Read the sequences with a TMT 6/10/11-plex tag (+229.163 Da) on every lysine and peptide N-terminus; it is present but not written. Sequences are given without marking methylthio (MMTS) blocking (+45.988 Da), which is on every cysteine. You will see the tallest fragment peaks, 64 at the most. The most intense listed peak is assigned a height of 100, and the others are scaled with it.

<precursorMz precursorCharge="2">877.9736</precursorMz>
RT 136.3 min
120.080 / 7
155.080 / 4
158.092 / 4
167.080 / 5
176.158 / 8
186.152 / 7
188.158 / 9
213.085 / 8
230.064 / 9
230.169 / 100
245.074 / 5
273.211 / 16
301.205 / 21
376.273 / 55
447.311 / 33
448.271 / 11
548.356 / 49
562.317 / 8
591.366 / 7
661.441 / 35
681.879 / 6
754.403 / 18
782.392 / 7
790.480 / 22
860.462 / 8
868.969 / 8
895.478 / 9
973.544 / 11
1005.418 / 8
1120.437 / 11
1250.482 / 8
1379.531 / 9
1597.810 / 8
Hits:
1. AFNGYLGPDQSK - firm, 99%
Elemental formula: C74[13C]8H125N17[15N]2O23; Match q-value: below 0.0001; Species: Rattus norvegicus; Neutral mass: 1753.933 Da; Order not shown by the fragments: G4-Y5, G7-D9, Q10-S11
Peak annotations: y1 (376.273), y3 (591.366), y6 (860.462), y7 (973.544), b1 (301.205), b2 (448.271), b3 (562.317), b5 (782.392), b6 (895.478), a1 (273.211), a5 (754.403), parent-18^2+ (868.969), immonium F (120.080), intact tag (230.169)

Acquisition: Species in the dataset: Mus musculus and Rattus norvegicus. The proteins underwent trypsin digestion. Tandem mass spectra were obtained on Q Exactive HF.